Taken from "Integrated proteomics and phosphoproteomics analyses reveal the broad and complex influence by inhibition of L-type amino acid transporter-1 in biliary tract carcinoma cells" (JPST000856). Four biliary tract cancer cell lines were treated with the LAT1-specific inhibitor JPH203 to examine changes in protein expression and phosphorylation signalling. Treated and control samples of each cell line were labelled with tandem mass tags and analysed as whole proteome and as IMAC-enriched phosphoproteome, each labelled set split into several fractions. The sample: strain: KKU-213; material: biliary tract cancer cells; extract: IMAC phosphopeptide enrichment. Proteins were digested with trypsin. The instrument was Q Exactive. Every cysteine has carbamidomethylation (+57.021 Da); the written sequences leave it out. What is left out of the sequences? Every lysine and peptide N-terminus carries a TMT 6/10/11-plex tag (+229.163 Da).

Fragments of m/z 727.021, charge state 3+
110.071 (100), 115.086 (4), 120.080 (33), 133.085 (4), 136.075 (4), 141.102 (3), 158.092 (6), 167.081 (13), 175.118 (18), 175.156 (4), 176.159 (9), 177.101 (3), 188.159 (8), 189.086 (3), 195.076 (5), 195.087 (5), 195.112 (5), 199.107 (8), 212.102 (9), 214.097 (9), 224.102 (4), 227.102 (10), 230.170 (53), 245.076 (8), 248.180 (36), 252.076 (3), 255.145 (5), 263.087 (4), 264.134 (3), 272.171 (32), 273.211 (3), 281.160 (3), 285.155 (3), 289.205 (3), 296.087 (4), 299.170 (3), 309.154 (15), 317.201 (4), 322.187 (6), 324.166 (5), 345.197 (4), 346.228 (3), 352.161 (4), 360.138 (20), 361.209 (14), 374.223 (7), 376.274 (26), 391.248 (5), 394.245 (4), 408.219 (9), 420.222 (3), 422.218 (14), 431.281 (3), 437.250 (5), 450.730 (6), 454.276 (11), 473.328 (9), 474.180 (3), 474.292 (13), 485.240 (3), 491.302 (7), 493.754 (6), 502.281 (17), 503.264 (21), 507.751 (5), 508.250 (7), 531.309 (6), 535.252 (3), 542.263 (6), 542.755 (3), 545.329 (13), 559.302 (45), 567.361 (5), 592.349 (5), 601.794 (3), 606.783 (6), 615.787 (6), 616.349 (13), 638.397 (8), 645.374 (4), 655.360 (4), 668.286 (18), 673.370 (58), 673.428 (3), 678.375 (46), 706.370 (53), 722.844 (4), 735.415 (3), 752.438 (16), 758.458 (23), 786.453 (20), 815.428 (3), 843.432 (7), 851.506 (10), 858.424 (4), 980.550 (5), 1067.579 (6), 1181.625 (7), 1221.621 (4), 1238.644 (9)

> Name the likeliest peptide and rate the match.
1) SGQGFHGNSEVNAILS[+79.9663]PR - 0.99

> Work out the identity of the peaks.
175.118 -> y1, 272.171 -> y2, 317.201 -> b1, 374.223 -> b2, 502.281 -> b3, 559.302 -> b4, 706.370 -> b5, 843.432 -> b6, 422.218 -> b6++, 450.730 -> b7++, 507.751 -> b8++, 615.787 -> b10++, 158.092 -> y1-NH3, 255.145 -> y2-NH3, 454.276 -> y4-H3PO4, 567.361 -> y5-H3PO4, 324.166 -> y5-H2O++, 638.397 -> y6-H3PO4, 752.438 -> y7-H3PO4, 851.506 -> y8-H3PO4, 980.550 -> y9-H3PO4, 1067.579 -> y10-H3PO4, 1181.625 -> y11-H3PO4, 1238.644 -> y12-H3PO4, 542.263 -> b9-H2O++, 542.755 -> b9-NH3++, 606.783 -> b10-H2O++, 289.205 -> a1, 346.228 -> a2, 531.309 -> a4, 678.375 -> a5, 815.428 -> a6, 195.087 -> int HG, 285.155 -> int VNA, 299.170 -> int NAI, 110.071 -> imm(H), 120.080 -> imm(F), 230.170 -> whole tag

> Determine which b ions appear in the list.
b1, b2, b3, b4, b5, b6, b7, b8 and b10.

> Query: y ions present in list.
y1 and y2.